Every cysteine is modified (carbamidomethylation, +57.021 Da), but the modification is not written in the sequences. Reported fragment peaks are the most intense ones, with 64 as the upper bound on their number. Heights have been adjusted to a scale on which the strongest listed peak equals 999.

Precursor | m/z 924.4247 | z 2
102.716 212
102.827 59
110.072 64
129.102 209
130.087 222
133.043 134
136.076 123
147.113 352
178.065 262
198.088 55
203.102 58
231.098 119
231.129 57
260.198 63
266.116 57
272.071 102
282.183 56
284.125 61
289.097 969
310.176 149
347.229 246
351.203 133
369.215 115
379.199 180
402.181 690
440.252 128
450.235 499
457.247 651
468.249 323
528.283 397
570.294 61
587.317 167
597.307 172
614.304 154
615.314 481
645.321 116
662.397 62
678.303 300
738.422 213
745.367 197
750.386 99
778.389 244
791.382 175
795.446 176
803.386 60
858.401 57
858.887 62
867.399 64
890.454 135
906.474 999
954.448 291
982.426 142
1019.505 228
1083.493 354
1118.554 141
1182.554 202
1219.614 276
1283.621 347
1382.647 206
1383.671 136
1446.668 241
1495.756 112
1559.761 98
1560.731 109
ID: CQLYTVEYLGNM(ox)AGGR, 99%
PTMs: oxidation on M12 | Chemical formula: C78H122N22O26S2 | Theoretical neutral mass: 1846.8342 Da | Mass error: +0.3 ppm | Matched intensity: 36% | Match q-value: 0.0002 | Protein match: Bleomycin hydrolase (BLMH, P87362) | Organism: Gallus gallus | Observed mass: 1846.835 Da
Explained peaks: 133.04: a1, 136.08: Y immonium, 272.07: b2-NH3, 289.10: b2, 402.18: b3, 614.30: y7-CH4SO, 678.30: y7, 791.38: y8, 890.45: y9-CH4SO, 954.45: y9, 1083.49: y10, 1118.55: y11-CH4SO, 1182.55: y11, 1219.61: y12-CH4SO, 1283.62: y12, 1446.67: y13, 1495.76: y14-CH4SO, 1559.76: y14

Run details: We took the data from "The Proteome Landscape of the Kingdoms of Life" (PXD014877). The sample: organism: Gallus gallus; fraction: high-pH fraction 7. The sample was digested using trypsin. Instrument and fragmentation method: Q Exactive, HCD.